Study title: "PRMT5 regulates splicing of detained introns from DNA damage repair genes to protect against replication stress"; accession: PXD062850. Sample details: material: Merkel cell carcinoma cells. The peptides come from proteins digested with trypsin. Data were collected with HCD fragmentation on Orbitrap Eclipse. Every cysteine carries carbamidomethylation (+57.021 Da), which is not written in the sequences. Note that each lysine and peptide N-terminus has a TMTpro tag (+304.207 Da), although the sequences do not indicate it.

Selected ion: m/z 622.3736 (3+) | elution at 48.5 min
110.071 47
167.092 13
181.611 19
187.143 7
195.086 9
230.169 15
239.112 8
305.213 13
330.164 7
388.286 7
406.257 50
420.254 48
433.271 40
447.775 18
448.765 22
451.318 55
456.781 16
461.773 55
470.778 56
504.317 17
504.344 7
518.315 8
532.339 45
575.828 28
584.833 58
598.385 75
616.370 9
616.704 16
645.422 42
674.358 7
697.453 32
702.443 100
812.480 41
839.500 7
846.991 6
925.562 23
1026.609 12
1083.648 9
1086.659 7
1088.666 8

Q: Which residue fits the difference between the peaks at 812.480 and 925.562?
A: With a residue mass of 113.084, leucine or isoleucine (L/I) matches the gap of 113.082.

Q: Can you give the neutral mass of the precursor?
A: Computed: 1864.099 Da. Method: (m/z − 1.00728) × 3.

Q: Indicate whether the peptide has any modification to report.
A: No.

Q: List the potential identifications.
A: QVLGHTLDVFK
How sure: almost certain, 99%

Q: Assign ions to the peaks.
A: imm H (110.071), internal GH-CO (167.092), internal GH (195.086), internal HT (239.112), tag ion (305.213), internal TLD (330.164), b5++ (420.254), b1 (433.271), y1 (451.318), b6-H2O++ (461.773), b6++ (470.778), a2 (504.344), b7-H2O++ (518.315), b2 (532.339), b8-H2O++ (575.828), b8++ (584.833), y2 (598.385), precursor-H2O+++ (616.370), precursor-H2O+++ iso1 (616.704), b3 (645.422), y3 (697.453), b4 (702.443), y4 (812.480), b5 (839.500), y5 (925.562), y6 (1026.609)

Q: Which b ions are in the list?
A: b1, b2, b3, b4, b5, b6 and b8.

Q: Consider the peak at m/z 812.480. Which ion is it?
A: At m/z 812.480: y4, corresponding to the last 4 residues (DVFK), charge 1+.